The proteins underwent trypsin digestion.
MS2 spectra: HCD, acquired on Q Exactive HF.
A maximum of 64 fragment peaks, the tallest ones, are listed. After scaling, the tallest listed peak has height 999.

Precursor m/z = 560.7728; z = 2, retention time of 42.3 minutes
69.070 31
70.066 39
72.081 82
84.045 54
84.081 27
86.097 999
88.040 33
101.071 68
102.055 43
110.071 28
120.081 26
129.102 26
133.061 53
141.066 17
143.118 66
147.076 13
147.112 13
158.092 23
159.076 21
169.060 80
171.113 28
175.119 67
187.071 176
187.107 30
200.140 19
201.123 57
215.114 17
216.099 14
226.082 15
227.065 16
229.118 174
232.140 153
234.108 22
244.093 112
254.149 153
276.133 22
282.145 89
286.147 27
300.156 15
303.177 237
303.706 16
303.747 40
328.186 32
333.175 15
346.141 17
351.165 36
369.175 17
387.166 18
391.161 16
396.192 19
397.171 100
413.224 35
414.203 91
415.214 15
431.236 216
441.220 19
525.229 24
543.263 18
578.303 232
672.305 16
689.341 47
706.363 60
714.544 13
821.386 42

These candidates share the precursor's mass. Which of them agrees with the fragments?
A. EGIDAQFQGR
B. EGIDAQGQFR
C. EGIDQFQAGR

(C)
Per candidate, the matched b and y ions number 6 for A, 5 for B and 9 for C.

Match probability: 0.99
Peak annotations: 84.045: imm E-H2O; 86.097: imm L/I; 88.040: imm D; 101.071: imm Q; 102.055: a1; 120.081: imm F; 143.118: GI-CO internal; 158.092: y1-NH3; 159.076: a2; 169.060: b2-H2O; 171.113: GI internal; 175.119: y1; 187.071: b2; 201.123: ID-CO internal; 215.114: y2-NH3; 216.099: DQ-CO internal; 229.118: ID internal; 232.140: y2; 244.093: DQ internal; 276.133: QF internal; 282.145: b3-H2O; 300.156: b3; 303.177: y3; 391.161: DQF internal; 397.171: b4-H2O; 413.224: y4-H2O; 431.236: y4; 525.229: b5-H2O; 578.303: y5; 672.305: b6-H2O; 689.341: y6-NH3; 706.363: y6; 821.386: y7